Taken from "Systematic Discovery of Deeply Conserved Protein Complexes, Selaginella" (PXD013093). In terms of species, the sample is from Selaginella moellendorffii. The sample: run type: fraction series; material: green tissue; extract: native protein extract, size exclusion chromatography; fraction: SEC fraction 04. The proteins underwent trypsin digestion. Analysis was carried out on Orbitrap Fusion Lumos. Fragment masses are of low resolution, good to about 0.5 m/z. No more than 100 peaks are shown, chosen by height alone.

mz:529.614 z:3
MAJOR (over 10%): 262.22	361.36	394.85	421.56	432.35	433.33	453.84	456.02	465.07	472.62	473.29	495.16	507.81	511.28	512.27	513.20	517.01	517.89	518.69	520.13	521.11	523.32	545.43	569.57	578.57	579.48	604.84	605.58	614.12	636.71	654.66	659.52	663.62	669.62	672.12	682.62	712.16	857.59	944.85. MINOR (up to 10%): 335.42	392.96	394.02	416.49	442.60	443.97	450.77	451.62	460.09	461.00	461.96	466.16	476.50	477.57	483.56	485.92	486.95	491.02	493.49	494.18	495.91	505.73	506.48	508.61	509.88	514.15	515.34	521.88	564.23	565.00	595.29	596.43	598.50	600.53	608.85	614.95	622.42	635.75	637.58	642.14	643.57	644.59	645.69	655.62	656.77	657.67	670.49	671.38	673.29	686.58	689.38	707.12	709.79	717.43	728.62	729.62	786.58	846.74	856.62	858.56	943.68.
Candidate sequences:
  HITVFADGSNLAVSR (prob. 99%)
PTMs: none
Bonds covered: 7 of 14
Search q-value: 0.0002
Neutral mass: 1585.820 Da
Residues the ladder does not order: H1-F5, A6-G8, S14-R15
Ions assigned: 578.57: b11++ | 432.35: y4 | 614.12: b12++ | 495.16: y10++ | 663.62: b13++ | 361.36: y3 | 659.52: y6 | 421.56: b8++ | 545.43: y5 | 465.07: b9++ | 262.22: y2 | 456.02: b9-H2O++ | 598.50: b5